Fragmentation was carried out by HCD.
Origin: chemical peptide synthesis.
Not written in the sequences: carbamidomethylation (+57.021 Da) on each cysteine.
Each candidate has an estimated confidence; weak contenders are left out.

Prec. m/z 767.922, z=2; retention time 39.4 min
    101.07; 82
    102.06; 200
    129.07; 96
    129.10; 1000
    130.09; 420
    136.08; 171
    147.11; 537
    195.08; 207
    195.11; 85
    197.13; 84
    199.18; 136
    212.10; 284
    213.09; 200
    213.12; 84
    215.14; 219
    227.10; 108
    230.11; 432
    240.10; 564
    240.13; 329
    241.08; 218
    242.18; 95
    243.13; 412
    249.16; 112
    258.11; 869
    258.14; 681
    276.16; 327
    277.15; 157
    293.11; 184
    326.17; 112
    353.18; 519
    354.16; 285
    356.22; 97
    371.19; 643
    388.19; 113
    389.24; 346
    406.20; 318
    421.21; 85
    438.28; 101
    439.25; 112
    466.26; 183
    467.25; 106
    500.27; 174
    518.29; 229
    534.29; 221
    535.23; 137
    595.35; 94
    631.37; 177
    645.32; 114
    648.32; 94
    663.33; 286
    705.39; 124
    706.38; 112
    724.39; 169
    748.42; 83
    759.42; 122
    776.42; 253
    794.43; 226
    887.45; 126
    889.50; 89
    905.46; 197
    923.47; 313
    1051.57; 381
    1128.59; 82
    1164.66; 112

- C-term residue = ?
  K (lysine).

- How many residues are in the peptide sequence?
  Residue count: 12.

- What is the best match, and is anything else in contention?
  QELIKEYLELEK
Probability: 99%
Could also be: none close

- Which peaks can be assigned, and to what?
  129.10 → y1-H2O
258.11 → b2
258.14 → y2-H2O
371.19 → b3
240.10 → b2-H2O
147.11 → y1
353.18 → b3-H2O
230.11 → a2
130.09 → y1-NH3
243.13 → EL internal
1051.57 → y8
389.24 → y3
276.16 → y2
406.20 → EYL internal
923.47 → y7
354.16 → b3-NH3
776.42 → y6-H2O
518.29 → y4
794.43 → y6
534.29 → IKEY internal
215.14 → EL-CO internal
241.08 → b2-NH3
102.06 → imm E
905.46 → y7-H2O
293.11 → EY internal
466.26 → b4-H2O
631.37 → y5
500.27 → y4-H2O
136.08 → imm Y
724.39 → b6-NH3
277.15 → YL internal
887.45 → b7-NH3
759.42 → parent-NH3²⁺
388.19 → EYL-H2O internal
1164.66 → y9
249.16 → YL-CO internal
467.25 → b4-NH3
356.22 → ELI internal
242.18 → IK internal
595.35 → b5-NH3
421.21 → KEY internal
101.07 → a1
1128.59 → b9-H2O

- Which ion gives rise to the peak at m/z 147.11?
  The signal at m/z 147.11 corresponds to y1, namely the last residue (K), charge 1+.

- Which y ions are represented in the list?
  y1, y2, y3, y4, y5, y6, y7, y8 and y9.

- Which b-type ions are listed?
  b2 and b3.